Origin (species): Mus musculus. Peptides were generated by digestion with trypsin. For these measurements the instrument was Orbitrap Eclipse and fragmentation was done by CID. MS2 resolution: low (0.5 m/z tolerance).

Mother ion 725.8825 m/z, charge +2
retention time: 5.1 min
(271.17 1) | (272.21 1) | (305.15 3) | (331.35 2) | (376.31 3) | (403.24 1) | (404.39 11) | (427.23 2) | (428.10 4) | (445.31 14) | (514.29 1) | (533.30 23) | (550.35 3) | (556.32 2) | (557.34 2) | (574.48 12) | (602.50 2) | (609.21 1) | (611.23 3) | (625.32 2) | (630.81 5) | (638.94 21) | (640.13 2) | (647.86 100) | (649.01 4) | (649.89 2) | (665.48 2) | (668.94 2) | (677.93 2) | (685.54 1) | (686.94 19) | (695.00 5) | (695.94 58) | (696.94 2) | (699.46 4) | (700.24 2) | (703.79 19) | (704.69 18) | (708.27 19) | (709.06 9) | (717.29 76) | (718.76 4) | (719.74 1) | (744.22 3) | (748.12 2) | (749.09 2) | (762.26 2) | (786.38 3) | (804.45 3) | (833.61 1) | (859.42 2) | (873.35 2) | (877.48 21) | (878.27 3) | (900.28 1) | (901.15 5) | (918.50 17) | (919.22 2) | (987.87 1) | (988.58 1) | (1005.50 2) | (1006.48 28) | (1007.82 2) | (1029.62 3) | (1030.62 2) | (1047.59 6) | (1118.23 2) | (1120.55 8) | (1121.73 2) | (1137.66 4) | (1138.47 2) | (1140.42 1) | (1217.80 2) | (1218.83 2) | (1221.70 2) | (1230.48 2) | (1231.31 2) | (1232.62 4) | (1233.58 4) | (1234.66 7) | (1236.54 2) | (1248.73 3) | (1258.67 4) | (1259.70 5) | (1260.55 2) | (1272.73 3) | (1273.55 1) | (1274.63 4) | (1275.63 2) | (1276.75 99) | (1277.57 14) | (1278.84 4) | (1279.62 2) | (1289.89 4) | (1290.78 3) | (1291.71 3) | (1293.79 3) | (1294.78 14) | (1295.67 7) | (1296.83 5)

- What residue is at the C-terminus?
  Arginine, symbol R.

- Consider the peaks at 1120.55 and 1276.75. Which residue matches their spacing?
  That is a gap of 156.20, so it matches arginine (R) (residue mass 156.10).

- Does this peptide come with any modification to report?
  Yes. Present: a TMTpro tag on the N-terminus.

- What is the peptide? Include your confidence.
  #1 [TMTpro]-VENTEENRR: 0.99

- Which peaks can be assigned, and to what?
  b8+ = 1276.75, precursor-H2O++ = 717.29, b6+ = 1006.48, b2+ = 533.30, b8++ = 638.94, b5+ = 877.48, y7+ = 918.50, b8+ 13C = 1277.57, y3+ = 445.31, y4+ = 574.48, b1+ = 404.39, b7+ = 1120.55, y8+ = 1047.59, b8-NH3+ = 1259.70, b8-H2O+ = 1258.67, a8+ = 1248.73, y6-H2O+ = 786.38, y6+ = 804.45, a1+ = 376.31, y8-H2O+ = 1029.62, y4-H2O+ = 556.32, b8-NH3+ 13C = 1260.55, y2+ = 331.35, b7+ 13C = 1121.73